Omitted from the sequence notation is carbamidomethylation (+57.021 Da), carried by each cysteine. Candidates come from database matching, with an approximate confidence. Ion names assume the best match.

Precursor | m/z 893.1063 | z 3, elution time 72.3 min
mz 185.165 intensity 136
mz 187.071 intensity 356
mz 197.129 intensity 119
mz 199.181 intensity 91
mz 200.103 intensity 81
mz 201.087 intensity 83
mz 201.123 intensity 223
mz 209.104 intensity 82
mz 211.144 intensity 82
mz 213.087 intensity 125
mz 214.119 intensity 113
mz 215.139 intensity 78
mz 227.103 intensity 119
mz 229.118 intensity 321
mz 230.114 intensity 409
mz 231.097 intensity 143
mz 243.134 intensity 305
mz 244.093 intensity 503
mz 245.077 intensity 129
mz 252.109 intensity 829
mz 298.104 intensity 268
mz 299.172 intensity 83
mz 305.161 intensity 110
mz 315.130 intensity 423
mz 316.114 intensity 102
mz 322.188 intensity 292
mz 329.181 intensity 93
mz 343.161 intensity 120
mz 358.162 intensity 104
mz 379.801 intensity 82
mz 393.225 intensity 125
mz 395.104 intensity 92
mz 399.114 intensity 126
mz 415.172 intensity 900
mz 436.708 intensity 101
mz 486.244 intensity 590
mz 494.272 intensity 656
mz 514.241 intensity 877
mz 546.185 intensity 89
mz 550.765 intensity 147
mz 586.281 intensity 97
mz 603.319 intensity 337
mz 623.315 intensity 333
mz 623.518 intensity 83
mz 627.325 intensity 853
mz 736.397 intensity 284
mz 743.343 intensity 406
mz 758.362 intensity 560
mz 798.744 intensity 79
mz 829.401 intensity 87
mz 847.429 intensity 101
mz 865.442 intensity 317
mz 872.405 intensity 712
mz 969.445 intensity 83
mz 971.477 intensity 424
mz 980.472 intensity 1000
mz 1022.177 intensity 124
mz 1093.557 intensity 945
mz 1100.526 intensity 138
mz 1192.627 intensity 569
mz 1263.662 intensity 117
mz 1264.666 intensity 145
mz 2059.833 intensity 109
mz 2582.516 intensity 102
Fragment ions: 980.472 y8; 1093.557 y9; 415.172 b3; 514.241 b4; 627.325 b5; 252.109 b2; 872.405 b7; 494.272 y4; 486.244 b8++; 1192.627 y10; 758.362 b6; 244.093 DQ internal; 971.477 b8; 315.130 ADQ internal; 743.343 b13++; 187.071 AD internal; 623.315 y5; 229.118 VE internal; 865.442 y7; 243.134 EL internal; 322.188 y2; 736.397 y6; 298.104 EAD-H2O internal; 201.123 VE-CO internal; 550.765 b9++; 1264.666 y11 isotope; 231.097 ET internal; 1100.526 b9; 245.077 DE internal; 393.225 y3; 213.087 ET-H2O internal; 343.161 NVE internal; 1263.662 y11; 214.119 NV internal; 305.161 y2-NH3; 358.162 IDE internal; 316.114 EAD internal; 847.429 y7-H2O; 436.708 b7++; 586.281 b10++; 299.172 QAV internal; 201.087 EA internal; 200.103 QA internal; 215.139 EL-CO internal
What it could be:
  [+43.0058]-AHYVLMNVEADQAVIDELETAFR (prob. 90%)
Molecular formula: C117H181N31O39S
Intensity explained: 86%
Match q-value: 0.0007
Taxon: Vibrio anguillarum
Measured neutral mass: 2676.297 Da
Order not shown by the fragments: A1-H2, D11-Q12, F22-R23

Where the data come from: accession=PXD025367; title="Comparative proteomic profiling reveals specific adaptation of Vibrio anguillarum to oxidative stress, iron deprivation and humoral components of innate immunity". The sample under study is from Vibrio anguillarum. Protease: trypsin. Instrument and fragmentation method: Q Exactive, HCD.